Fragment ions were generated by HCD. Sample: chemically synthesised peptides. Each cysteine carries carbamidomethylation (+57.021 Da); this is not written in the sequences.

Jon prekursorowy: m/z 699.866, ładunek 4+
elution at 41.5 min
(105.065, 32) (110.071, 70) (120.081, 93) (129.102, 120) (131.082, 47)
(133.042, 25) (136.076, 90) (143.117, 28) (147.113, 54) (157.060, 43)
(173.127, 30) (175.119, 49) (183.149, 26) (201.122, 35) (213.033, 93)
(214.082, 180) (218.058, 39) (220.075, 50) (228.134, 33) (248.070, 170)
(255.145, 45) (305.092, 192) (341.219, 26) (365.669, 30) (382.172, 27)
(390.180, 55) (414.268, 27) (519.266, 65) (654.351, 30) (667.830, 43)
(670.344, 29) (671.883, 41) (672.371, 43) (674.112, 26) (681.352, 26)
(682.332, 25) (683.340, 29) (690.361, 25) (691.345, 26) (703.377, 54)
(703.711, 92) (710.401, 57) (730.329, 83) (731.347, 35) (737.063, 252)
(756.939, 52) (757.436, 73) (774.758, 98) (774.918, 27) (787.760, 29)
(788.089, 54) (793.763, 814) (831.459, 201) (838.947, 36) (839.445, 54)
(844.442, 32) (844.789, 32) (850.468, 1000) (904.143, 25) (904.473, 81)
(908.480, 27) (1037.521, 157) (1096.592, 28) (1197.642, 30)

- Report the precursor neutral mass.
  2795.435 Da, from (m/z − 1.00728) × 4.

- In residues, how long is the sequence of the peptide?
  Peptide length = 25 residues.

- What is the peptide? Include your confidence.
  * SCGLGLTFQRQELLRPPLPGGSCPR 0.99

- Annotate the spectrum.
  120.081,F immonium
133.042,C(cam) immonium
175.119,y1
218.058,internal CG
220.075,a2
228.134,internal GLG
248.070,b2
255.145,y2-NH3
305.092,b3
341.219,internal GLGL
365.669,y7++
519.266,y10++
654.351,y17+++
703.377,y18+++
703.711,y18+++ isotope
710.401,y13++
730.329,y7
737.063,y19+++
774.758,y20+++
774.918,y14++
793.763,y21+++
831.459,y22+++
838.947,y15++
839.445,y15++ isotope
850.468,y23+++
908.480,y16-NH3++
1037.521,y10

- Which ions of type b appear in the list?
  b2 and b3.

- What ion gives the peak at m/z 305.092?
  m/z 305.092, ion b3, the first 3 residues (SCG), charge 1+.

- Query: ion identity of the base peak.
  The annotation at m/z 850.468 is y23+++, which stands for the last 23 residues (GLGLTFQRQELLRPPLPGGSCPR), charge 3+.

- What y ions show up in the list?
  y1, y7, y10, y13, y14, y15, y17, y18, y19, y20, y21, y22 and y23.